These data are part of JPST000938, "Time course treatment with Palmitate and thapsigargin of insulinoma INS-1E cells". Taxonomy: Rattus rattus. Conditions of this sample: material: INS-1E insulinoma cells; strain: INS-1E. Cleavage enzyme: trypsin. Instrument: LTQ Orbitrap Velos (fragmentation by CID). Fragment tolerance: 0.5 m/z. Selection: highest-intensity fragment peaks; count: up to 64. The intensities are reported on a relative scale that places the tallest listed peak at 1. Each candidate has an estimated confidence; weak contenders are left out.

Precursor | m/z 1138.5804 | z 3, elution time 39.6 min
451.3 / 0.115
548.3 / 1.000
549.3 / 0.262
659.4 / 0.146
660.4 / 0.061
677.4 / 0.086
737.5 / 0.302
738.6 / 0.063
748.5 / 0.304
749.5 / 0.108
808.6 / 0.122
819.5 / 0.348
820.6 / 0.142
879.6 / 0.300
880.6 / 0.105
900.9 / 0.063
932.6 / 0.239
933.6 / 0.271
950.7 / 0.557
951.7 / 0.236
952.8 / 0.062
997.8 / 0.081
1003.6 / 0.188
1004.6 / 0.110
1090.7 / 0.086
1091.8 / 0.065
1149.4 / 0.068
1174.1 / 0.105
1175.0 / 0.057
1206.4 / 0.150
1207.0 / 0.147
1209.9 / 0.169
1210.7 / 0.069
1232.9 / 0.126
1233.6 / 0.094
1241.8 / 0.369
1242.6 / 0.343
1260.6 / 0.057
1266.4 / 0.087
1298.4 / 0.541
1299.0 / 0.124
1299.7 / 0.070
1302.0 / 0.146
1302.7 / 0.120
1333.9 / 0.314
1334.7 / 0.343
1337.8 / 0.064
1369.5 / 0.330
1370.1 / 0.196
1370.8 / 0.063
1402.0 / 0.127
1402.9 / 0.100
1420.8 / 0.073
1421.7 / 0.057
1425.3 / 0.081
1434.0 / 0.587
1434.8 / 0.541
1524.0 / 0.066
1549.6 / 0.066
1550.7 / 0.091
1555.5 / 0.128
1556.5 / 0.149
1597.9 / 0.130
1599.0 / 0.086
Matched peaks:
y1: 451.3
y2: 548.3
y2 M+1: 549.3
y3-H2O: 659.4
y3-H2O M+1: 660.4
y3: 677.4
b1: 737.5
b1 M+1: 738.6
y4: 748.5
y4 M+1: 749.5
b2: 808.6
y5: 819.5
y5 M+1: 820.6
b3: 879.6
b3 M+1: 880.6
y6: 932.6
b4: 950.7
b4 M+1: 951.7
b13^2+: 997.8
y7: 1003.6
y7 M+1: 1004.6
b16^2+: 1206.4
y19^2+ or b17-H2O^2+: 1232.9
b17^2+: 1241.8
y9: 1260.6
b18^2+: 1298.4
b19^2+: 1333.9
b20^2+: 1369.5
y10: 1420.8
y10 M+1: 1421.7
b21^2+: 1434.0
Peptide call: (+304.21)-K(+304.21)AAAPAPEEEM(+15.99)DEC(+57.02)EQALAAEPK(+304.21)
Certainty: firm, 99%
Modified residues: an iTRAQ 8-plex tag on the N-terminus, an iTRAQ 8-plex tag on K1, oxidation on M11, carbamidomethylation on C14 and an iTRAQ 8-plex tag on K23; Precursor error: -1.9 ppm; Intensity explained: 63%; Bonds covered: 13 of 22; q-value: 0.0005; Neutral mass: 3412.719 Da; Order not fixed by the main ion series: P5-E13, E15-Q16